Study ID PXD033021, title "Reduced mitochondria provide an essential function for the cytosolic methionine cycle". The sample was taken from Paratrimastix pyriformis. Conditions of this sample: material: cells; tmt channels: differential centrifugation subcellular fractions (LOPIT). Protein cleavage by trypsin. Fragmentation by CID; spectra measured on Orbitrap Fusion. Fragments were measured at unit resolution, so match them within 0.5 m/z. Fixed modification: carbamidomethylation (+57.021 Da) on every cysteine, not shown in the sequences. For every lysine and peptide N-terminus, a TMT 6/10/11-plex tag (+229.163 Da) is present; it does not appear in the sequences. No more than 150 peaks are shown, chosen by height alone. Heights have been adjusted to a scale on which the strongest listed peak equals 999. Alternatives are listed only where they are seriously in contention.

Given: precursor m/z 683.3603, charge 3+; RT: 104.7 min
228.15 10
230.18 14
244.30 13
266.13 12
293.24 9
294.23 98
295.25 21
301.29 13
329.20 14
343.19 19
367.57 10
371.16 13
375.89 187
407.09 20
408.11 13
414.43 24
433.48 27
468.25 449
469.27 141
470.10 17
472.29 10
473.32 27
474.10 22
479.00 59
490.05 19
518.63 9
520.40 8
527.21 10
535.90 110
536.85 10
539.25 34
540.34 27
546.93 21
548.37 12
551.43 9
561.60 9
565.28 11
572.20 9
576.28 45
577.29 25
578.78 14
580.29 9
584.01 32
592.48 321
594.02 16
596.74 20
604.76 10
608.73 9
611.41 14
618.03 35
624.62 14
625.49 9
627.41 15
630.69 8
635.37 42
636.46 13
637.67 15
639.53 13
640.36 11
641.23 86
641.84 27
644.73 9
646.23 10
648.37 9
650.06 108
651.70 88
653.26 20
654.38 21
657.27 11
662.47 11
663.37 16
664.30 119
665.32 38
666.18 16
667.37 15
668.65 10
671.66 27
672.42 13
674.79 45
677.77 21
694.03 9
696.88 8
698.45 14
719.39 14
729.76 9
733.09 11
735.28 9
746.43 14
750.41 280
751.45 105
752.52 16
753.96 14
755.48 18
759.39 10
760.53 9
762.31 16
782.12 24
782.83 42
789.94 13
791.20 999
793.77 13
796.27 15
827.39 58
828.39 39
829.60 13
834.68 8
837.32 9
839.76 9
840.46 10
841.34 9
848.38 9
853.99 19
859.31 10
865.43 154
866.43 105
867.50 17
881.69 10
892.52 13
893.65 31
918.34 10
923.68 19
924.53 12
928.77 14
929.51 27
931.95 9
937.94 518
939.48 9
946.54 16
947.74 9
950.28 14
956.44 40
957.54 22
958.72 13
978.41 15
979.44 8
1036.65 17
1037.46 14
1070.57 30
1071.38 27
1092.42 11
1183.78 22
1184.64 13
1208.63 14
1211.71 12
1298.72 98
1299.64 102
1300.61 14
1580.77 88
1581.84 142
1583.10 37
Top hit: AYTVYENLDPNAPPVR (confidence 99%)
Elemental formula: C90[13C]4H143N22[15N]O28 | Explained intensity: 65% | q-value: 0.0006 | Observed mass: 2047.059 Da | Order not fixed by the main ion series: A1-V4, P13-V15
Peak labels: 375.89 = y7++, 433.48 = y8++, 468.25 = y4, 469.27 = y4 M+1, 535.90 = b7++, 539.25 = y5, 546.93 = y10++, 592.48 = b8++, 635.37 = y6-H2O, 636.46 = y6-H2O M+1, 641.23 = b9-H2O++ or b9-NH3++, 650.06 = b9++, 653.26 = y6, 664.30 = b4, 665.32 = b4 M+1, 750.41 = y7, 751.45 = y7 M+1, 791.20 = b12++, 827.39 = b5, 828.39 = b5 M+1, 865.43 = y8, 866.43 = y8 M+1, 937.94 = b15++, 956.44 = b6, 957.54 = b6 M+1, 1070.57 = b7, 1298.72 = b9, 1580.77 = b12